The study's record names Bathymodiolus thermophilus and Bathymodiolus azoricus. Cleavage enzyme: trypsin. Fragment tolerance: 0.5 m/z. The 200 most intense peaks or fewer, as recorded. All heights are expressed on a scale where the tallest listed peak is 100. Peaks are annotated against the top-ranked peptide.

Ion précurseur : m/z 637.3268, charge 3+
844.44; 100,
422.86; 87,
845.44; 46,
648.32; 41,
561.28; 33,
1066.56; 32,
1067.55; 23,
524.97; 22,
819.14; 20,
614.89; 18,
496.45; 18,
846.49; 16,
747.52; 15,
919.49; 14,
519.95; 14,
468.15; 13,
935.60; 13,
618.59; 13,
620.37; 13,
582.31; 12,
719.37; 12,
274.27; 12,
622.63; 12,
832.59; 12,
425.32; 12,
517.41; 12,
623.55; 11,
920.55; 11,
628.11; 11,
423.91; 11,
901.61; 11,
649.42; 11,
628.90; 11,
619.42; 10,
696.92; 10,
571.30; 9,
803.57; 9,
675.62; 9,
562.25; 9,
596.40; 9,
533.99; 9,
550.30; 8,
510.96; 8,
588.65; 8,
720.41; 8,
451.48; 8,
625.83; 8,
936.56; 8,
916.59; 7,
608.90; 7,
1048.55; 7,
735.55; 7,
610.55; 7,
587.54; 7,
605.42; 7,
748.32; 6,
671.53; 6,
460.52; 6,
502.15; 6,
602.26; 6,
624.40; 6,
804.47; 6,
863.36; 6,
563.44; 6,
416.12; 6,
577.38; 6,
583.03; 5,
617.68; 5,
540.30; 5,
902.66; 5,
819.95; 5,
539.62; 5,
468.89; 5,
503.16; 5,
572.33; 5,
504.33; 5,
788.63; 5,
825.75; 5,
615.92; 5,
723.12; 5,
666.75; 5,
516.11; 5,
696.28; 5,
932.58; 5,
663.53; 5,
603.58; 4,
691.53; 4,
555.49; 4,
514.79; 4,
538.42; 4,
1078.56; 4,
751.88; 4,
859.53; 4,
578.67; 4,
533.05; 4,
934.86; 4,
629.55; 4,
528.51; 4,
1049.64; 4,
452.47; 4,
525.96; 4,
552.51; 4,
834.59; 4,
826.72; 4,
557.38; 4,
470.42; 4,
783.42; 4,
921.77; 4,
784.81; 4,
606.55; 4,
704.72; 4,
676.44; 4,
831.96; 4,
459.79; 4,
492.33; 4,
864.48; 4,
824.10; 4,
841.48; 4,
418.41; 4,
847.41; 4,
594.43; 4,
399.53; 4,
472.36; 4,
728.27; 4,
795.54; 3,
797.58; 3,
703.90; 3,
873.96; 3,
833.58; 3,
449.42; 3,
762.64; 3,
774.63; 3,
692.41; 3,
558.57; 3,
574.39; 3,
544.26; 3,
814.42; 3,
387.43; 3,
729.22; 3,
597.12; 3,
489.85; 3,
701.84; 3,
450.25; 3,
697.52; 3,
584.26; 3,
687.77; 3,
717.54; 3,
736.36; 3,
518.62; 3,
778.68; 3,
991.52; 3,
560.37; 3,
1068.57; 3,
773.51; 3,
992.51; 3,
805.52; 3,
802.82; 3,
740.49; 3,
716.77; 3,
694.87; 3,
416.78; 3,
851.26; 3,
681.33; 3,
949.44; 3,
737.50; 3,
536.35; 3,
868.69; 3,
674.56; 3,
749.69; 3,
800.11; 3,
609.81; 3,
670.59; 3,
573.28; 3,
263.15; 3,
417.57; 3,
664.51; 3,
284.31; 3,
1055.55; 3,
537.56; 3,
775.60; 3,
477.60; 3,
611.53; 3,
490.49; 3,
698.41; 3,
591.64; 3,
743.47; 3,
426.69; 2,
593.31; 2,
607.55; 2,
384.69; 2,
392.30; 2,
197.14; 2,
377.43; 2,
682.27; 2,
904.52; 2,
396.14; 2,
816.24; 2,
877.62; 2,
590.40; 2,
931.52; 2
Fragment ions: 274.27: y2 +VR, 561.28: y5 +GDD, 747.52: y7 +VS, 844.44: y8 +P, 422.86: y8 2+, 991.52: y9 +F, 496.45: y9 2+, 1078.56: y10 +S, 596.40: y11 2+ +L, 719.37: b7, 832.59: b8 +L, 919.49: b9 +S, 1066.56: b10 +F, 533.99: b10 2+, 582.31: b11 2+ +P, 675.62: b13 2+ +VS, 819.14: b16 2+ +GDD, 524.97: b10-H2O 2+, 620.37: a6, 648.32: y6 or b6, 562.25: y5 isotope, 748.32: y7 isotope, 833.58: b8 isotope, 845.44: y8 isotope, 1067.55: b10 isotope
Call: AKADYVALSFPVSGDDVR
Confidence: very strong, 99%
Chemical formula: C85H132N22O28
Calculated mass: 1908.9581 Da
Precursor mass error: +0.2 ppm
Bonds covered: 7 of 17